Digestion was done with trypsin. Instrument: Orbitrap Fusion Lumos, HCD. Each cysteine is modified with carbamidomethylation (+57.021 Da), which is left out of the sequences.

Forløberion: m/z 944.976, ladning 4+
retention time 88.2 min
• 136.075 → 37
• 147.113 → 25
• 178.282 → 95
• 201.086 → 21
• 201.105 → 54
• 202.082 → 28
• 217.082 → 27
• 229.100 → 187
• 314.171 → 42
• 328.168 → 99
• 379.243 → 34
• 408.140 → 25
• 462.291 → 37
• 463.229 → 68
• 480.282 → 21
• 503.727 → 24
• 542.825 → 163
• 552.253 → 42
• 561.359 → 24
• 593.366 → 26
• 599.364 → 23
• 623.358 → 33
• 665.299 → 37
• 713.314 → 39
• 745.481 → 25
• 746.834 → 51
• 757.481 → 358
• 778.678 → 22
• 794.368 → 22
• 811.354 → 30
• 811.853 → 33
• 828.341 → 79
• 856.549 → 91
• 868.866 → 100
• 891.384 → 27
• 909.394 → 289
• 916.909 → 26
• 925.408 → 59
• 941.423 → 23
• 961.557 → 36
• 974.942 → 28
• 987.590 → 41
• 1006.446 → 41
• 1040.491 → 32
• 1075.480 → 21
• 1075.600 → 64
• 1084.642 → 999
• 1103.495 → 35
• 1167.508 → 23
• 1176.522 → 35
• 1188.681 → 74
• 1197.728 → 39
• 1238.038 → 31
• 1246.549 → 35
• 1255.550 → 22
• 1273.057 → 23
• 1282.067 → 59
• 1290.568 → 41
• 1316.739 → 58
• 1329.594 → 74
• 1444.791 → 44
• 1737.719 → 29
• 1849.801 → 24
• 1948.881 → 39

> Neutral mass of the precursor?
The m/z less the proton mass (1.00728), all multiplied by 4, is 3775.875 Da.

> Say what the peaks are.
  147.113 y1
  462.291 y4
  561.359 y5
  757.481 y7
  379.243 y7 2+
  856.549 y8
  987.590 y9
  1084.642 y10
  542.825 y10 2+
  1197.728 y11
  599.364 y11 2+
  217.082 b2
  794.368 b7
  909.394 b8
  1006.446 b9
  503.727 b9 2+
  1103.495 b10
  552.253 b10 2+
  1329.594 b12
  665.299 b12 2+
  746.834 b13 2+
  811.354 b14 2+
  868.866 b15 2+
  1849.801 b16
  925.408 b16 2+
  1948.881 b17
  974.942 b17 2+
  1075.480 b19 2+
  1290.568 b24 2+
  891.384 b8-H2O
  1167.508 b21-NH3 2+
  1246.549 b23-NH3 2+
  1282.067 b24-NH3 2+
  201.105 PM-CO internal
  202.082 NS internal
  229.100 PM internal
  328.168 PMV internal
  408.140 YED internal
  463.229 PHLD internal
  623.358 PMVPVV internal
  713.314 PPPEYE internal
  136.075 Imm-Y
  811.853 b14 2+ iso1

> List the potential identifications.
SETEPHLDPPPEYEDIVNSNSASAIPMVPVVTTIK
Certainty: very likely, 90%

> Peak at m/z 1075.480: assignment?
At m/z 1075.480 the ion is b19 2+, which denotes the first 19 residues (SETEPHLDPPPEYEDIVNS), charge 2+.

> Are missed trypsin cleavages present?
None.